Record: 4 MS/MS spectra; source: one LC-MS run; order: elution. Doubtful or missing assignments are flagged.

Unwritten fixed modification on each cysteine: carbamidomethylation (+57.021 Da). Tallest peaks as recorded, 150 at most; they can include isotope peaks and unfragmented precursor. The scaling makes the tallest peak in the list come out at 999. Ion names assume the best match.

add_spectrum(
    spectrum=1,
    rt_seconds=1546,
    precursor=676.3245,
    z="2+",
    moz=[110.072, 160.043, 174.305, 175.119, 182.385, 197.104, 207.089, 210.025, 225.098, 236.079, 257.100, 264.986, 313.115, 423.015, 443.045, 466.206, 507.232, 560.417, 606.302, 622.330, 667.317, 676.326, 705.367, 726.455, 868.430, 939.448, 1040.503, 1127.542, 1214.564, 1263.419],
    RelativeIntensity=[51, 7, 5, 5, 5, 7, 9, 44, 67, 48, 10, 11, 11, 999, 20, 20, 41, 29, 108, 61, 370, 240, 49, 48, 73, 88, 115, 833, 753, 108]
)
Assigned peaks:
ion	m/z
immonium H	110.072
y1	175.119
a2	197.104
b2-H2O	207.089
b2	225.098
b5-H2O	466.206
y4	507.232
y5	606.302
precursor-H2O²⁺	667.317
y6	705.367
y7	868.430
y8	939.448
y9	1040.503
y10	1127.542
y11	1214.564
Match: HSSTAYVVMSNR
Chance of being right: 99%
Lower-ranked matches: none found

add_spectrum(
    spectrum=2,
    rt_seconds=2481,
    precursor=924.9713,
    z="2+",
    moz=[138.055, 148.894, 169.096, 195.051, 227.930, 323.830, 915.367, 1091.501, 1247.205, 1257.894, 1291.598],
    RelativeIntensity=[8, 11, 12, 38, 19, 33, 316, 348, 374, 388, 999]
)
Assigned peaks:
ion	m/z
b2	169.096
y12	1091.501
y14	1291.598
Match: APIYITVGDGGNSEGLASK
Chance of being right: 60%
Lower-ranked matches: something unlisted (40%)

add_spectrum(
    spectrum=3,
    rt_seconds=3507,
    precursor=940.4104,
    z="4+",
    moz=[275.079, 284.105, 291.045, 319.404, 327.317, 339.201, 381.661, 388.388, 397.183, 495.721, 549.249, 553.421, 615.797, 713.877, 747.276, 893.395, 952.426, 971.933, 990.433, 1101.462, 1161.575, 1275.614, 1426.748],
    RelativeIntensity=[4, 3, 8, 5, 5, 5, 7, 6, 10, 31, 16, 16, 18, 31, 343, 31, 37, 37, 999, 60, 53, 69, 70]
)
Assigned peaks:
ion	m/z
int(NC)	275.079
int(PIQ)	339.201
y6-NH3²⁺	381.661
int(PGGAN)	397.183
y9²⁺	495.721
y8	893.395
y9	990.433
y10-NH3	1101.462
Match: NNAEDTALQSALDWACGPGGANCGPIQPGGPCYDPK
Chance of being right: 60%
Lower-ranked matches: something unlisted (40%)

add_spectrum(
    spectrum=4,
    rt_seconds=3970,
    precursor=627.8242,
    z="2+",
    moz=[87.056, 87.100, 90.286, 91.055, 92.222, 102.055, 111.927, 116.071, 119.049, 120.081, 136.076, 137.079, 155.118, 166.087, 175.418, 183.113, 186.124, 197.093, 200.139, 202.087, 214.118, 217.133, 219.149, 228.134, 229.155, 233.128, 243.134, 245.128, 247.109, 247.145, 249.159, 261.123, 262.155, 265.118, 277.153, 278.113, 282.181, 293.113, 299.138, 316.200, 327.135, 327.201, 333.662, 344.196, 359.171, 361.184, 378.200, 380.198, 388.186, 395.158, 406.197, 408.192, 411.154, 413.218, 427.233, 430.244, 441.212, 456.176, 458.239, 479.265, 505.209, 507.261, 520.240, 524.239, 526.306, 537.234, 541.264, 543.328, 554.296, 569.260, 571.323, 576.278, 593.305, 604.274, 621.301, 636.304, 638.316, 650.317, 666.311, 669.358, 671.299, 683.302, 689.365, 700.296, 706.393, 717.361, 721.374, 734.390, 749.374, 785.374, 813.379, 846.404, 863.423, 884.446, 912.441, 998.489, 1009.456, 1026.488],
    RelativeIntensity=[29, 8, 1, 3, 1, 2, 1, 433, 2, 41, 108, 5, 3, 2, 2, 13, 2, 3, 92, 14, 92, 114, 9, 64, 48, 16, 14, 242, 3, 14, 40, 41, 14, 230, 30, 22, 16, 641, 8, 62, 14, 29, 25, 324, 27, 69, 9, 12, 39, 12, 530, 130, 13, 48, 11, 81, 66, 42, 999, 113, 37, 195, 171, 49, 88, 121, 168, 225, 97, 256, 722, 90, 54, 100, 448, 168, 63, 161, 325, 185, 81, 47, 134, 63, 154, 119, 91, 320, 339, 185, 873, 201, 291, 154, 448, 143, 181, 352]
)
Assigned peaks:
ion	m/z
immonium N	87.056
immonium E	102.055
y1	116.071
immonium F	120.081
immonium Y	136.076
immonium Y 13C	137.079
y2	229.155
a2	265.118
b2	293.113
int(VNI)	327.201
int(PFV)	344.196
int(FVN)	361.184
a3	378.200
b3-H2O	388.186
b3	406.197
int(YPF)	408.192
int(PFVN)	458.239
int(YPFV)	507.261
a4	541.264
b4	569.260
int(PFVNI)	571.323
a5	638.316
b5	666.311
y6-NH3	669.358
b6	813.379
b7	912.441
b8-NH3	1009.456
b8	1026.488
Match: YEIYPFVNIP
Chance of being right: 99%
Lower-ranked matches: none found

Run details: Proteolysis was carried out with trypsin. Data acquired on Q Exactive.